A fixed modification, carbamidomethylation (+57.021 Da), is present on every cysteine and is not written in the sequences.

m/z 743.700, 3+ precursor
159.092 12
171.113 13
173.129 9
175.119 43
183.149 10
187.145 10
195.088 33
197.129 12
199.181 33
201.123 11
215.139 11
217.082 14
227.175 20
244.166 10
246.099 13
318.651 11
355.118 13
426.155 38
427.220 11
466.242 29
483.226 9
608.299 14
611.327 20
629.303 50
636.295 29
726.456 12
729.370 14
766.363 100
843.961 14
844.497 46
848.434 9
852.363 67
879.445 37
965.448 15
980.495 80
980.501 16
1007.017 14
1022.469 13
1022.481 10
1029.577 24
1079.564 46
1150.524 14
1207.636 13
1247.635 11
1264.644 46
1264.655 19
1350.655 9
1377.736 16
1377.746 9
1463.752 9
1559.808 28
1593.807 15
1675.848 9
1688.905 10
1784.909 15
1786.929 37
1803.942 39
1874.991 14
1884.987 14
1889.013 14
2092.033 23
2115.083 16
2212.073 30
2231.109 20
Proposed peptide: HGCAPITDIGQVTLHYFGSR - 99%
Modified residues: only the fixed ones
Calculated mass: 2228.0797 Da
Cleavages seen: 15 of 19
Organism: Nematostella vectensis
Residues whose order the peaks leave open: P5-I6, T7-D8, F17-S19
Peaks accounted for: 175.119 y1; 466.242 y4; 629.303 y5; 766.363 y6; 879.445 y7; 980.495 y8; 1079.564 y9; 1207.636 y10; 1264.644 y11; 1377.736 y12; 1593.807 y14; 1803.942 y16; 1874.991 y17; 2092.033 y19; 195.088 b2; 355.118 b3; 426.155 b4; 636.295 b6; 318.651 b6^2+; 852.363 b8; 965.448 b9; 483.226 b9^2+; 1022.469 b10; 1150.524 b11; 1350.655 b13; 1463.752 b14; 1786.929 y16-NH3; 608.299 a6; 171.113 int(IG); 173.129 int(VT-CO); 187.145 int(IT-CO); 197.129 int(IT-H2O); 201.123 int(VT); 215.139 int(IT); 217.082 int(TD); 427.220 int(PITD)

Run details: Species: Nematostella vectensis. Digestion protease: trypsin. Tandem mass spectra were obtained on Q Exactive. Fragments with a clear isotope pattern were recalculated as singly charged ions.